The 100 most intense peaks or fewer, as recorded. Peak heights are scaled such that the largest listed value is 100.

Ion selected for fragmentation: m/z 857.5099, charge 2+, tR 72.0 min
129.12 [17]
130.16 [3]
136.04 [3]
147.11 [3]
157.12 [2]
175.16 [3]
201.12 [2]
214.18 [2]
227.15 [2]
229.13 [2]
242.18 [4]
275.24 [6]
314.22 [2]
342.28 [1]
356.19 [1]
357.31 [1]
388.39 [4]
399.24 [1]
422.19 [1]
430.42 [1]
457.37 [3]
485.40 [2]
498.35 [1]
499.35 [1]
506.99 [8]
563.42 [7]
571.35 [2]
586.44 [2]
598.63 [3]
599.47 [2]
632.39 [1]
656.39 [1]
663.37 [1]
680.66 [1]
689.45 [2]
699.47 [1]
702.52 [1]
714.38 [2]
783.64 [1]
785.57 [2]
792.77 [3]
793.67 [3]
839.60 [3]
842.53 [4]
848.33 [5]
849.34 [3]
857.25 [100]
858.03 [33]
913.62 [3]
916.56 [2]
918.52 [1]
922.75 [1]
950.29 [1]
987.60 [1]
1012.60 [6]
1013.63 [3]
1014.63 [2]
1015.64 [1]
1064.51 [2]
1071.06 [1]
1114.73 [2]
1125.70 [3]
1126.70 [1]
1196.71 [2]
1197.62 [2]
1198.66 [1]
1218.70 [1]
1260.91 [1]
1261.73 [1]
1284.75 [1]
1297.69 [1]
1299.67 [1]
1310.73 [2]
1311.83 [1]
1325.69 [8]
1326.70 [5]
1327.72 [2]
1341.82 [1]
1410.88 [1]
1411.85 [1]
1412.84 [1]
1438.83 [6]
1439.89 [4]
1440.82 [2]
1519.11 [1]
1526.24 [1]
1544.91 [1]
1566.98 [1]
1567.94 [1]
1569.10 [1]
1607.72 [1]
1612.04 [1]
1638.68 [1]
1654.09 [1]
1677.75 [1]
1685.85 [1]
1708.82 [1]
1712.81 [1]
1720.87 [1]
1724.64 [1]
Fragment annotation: no ion series assigned
Ranked matches: unknown
Precursor neutral mass: 1713.005 Da

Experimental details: The biological source of the sample is Homo sapiens. Conditions of this sample: strain: HEK; material: cell lysate; extract: GFP-Trap immunoprecipitation, on-bead trypsin/LysC digest; time: 2 days after transfection. Cleaved with trypsin. Precursors were fragmented using HCD; instrument: Orbitrap Fusion. Expect fragment mass errors of up to 0.5 m/z.